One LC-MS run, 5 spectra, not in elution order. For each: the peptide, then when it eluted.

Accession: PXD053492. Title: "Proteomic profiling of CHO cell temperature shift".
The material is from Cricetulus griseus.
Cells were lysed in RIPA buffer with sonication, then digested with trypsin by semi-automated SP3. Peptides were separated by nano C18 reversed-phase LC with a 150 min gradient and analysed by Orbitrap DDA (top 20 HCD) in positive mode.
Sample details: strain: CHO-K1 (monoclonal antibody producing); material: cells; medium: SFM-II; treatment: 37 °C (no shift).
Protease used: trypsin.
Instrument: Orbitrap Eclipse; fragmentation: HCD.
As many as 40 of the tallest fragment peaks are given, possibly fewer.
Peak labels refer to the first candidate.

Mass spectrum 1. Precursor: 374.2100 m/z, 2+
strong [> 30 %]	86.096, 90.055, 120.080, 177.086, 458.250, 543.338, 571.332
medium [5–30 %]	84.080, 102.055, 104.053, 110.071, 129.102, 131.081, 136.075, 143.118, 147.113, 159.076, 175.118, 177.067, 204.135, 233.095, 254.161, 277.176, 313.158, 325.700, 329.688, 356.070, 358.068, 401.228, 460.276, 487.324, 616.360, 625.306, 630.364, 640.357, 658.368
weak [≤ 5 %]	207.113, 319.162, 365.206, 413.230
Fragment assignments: 90.055 [y1] | 177.086 [y2] | 254.161 [b2] | 401.228 [b3] | 458.250 [b4] | 571.332 [b5] | 658.368 [b6] | 329.688 [b6++] | 159.076 [y2-H2O] | 640.357 [b6-H2O] | 543.338 [a5] | 365.206 [precursor-H2O++] | 86.096 [L/I immonium] | 120.080 [F immonium]
Call: RPFGISA
Confidence in the match: very likely, 95%
RT (min): 48.3

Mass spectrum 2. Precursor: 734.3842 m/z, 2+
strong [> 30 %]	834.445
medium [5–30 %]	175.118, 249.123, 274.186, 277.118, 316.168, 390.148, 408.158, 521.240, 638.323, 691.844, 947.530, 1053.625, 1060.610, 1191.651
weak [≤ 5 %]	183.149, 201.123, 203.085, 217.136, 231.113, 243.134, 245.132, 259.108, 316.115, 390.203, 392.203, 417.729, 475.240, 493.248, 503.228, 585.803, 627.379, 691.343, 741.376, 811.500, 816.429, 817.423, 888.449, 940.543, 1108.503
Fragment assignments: 175.118 [y1] | 638.323 [y6] | 834.445 [y8] | 417.729 [y8++] | 947.530 [y9] | 1060.610 [y10] | 1191.651 [y11] | 277.118 [b2] | 408.158 [b3] | 521.240 [b4] | 816.429 [y8-H2O] | 817.423 [y8-NH3] | 259.108 [b2-H2O] | 390.148 [b3-H2O] | 503.228 [b4-H2O] | 249.123 [a2] | 493.248 [a4] | 217.136 [internal MI-CO] | 245.132 [internal MI]
Call: EFMILPVGASTFR
Confidence in the match: near certain, 99%
RT (min): 111.9

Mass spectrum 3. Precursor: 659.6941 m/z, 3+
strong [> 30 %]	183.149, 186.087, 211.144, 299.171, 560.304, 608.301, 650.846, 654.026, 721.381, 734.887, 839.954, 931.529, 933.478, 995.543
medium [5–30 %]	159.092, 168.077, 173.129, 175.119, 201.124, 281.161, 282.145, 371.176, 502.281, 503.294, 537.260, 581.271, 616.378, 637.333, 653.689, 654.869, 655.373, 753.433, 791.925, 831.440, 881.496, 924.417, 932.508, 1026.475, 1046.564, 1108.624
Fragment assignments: 175.119 [y1] | 503.294 [y5] | 616.378 [y6] | 753.433 [y7] | 881.496 [y8] | 995.543 [y9] | 1108.624 [y10] | 654.869 [y12++] | 734.887 [y13++] | 839.954 [y15++] | 560.304 [y15+++] | 186.087 [b2] | 299.171 [b3] | 831.440 [y15-NH3++] | 168.077 [b2-H2O] | 281.161 [b3-H2O] | 282.145 [b3-NH3] | 653.689 [precursor-H2O+++] | 654.026 [precursor-NH3+++] | 173.129 [internal SL-CO] | 183.149 [internal IP-CO] | 201.124 [internal SL] | 211.144 [internal IP] | 371.176 [internal PLC(cam)] | 655.373 [y12++ 13C]
Call: QGIPLC(cam)SLINQHLSGLAR
Confidence in the match: near certain, 99%
RT (min): 100.0

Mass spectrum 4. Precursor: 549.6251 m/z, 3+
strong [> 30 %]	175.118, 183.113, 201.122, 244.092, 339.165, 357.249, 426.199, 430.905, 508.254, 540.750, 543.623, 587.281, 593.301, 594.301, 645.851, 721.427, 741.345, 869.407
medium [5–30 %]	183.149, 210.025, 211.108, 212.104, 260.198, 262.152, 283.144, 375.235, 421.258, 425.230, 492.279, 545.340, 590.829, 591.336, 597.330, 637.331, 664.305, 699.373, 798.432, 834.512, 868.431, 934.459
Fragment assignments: 260.198 [y2] | 357.249 [y3] | 721.427 [y6] | 834.512 [y7] | 597.330 [y10++] | 645.851 [y11++] | 430.905 [y11+++] | 244.092 [b2] | 637.331 [y11-NH3++] | 339.165 [b3-H2O] | 664.305 [b6-H2O] | 587.281 [b10-H2O++] | 543.623 [precursor-H2O+++]
Call: QDLPNNMIHQVPIK
Confidence in the match: near certain, 99%
RT (min): 67.6

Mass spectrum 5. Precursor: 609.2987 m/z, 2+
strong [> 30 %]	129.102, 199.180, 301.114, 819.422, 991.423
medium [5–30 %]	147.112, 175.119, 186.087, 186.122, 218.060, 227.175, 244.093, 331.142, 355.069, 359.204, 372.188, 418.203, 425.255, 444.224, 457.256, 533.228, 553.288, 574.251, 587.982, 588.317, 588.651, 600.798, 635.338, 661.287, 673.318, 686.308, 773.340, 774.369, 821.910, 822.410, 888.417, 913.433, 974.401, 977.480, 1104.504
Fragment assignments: 175.119 [y1] | 418.203 [y3] | 533.228 [y4] | 661.287 [y5] | 331.142 [y5++] | 774.369 [y6] | 888.417 [y7] | 991.423 [y8] | 1104.504 [y9] | 227.175 [b2] | 444.224 [b4] | 974.401 [y8-NH3] | 199.180 [a2] | 218.060 [internal CN] | 244.093 [internal QD]
Call: IICNLQDNER
Confidence in the match: near certain, 99%
RT (min): 52.7